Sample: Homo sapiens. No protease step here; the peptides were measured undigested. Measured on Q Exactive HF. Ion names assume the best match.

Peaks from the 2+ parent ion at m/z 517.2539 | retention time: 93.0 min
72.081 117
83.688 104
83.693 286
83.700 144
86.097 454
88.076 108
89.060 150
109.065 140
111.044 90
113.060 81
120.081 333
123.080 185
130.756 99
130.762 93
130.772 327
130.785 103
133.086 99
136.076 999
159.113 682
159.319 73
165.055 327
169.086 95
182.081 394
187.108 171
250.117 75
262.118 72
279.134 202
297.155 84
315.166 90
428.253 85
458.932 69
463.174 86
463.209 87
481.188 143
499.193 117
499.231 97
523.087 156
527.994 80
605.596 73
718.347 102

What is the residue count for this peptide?
Length: 9 residues.

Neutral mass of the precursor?
By the relation M = (m/z − 1.00728) × 2, M is 1032.493 Da.

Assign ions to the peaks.
182.08 y1 +Y
187.11 b2 +SV
315.17 b4 +AG
428.25 b5 +I
297.16 b4-H2O
159.11 a2
262.12 FN internal
72.08 Imm-V
86.10 Imm-L/I
120.08 Imm-F
136.08 Imm-Y

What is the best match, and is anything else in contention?
SVAGIFNYY, probability 99%

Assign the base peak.
m/z 136.076 corresponds to Imm-Y, i.e. the immonium ion of tyrosine.

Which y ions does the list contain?
y1.